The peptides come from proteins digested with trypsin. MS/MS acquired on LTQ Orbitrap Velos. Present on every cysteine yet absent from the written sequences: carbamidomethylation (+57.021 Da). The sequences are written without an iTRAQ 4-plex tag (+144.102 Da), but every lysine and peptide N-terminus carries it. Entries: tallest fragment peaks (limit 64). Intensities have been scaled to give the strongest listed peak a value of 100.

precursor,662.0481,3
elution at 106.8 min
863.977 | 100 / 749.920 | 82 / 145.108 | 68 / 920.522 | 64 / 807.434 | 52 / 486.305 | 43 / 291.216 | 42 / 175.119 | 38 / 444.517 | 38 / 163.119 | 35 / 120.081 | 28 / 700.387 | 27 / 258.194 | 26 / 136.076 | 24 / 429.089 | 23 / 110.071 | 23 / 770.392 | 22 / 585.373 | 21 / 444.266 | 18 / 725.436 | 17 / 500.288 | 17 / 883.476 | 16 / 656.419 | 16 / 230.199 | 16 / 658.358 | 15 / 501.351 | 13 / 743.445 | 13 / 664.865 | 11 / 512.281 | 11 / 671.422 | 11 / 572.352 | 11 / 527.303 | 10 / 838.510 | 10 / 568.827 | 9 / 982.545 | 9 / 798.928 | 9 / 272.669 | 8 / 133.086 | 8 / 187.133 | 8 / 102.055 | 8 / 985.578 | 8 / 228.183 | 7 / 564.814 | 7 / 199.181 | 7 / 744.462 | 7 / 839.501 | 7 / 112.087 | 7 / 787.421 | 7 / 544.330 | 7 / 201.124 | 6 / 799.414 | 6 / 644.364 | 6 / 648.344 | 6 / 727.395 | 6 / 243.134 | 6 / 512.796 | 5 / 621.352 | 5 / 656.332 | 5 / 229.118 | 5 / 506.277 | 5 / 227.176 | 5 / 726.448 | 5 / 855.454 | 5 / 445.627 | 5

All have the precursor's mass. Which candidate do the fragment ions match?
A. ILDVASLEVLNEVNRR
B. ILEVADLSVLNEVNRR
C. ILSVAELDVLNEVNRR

Result: A, ILDVASLEVLNEVNRR.

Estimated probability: 0.99
Assigned peaks: 175.119 y1 | 544.330 y4 | 272.669 y4²⁺ | 787.421 y6 | 500.288 y8²⁺ | 564.814 y9²⁺ | 621.352 y10²⁺ | 664.865 y11²⁺ | 700.387 y12²⁺ | 749.920 y13²⁺ | 807.434 y14²⁺ | 863.977 y15²⁺ | 258.194 b1 | 486.305 b3 | 585.373 b4 | 656.419 b5 | 743.445 b6 | 985.578 b8 | 527.303 y4-NH3 | 770.392 y6-NH3 | 883.476 y7-NH3 | 982.545 y8-NH3 | 798.928 y14-NH3²⁺ | 855.454 y15-NH3²⁺ | 725.436 b6-H2O | 838.510 b7-H2O | 230.199 a1 | 201.124 internal SL | 229.118 internal LD | 243.134 internal LE | 102.055 immonium E | 112.087 immonium R-NH3 | 145.108 whole tag | 726.448 b6-H2O+i | 839.501 b7-H2O+i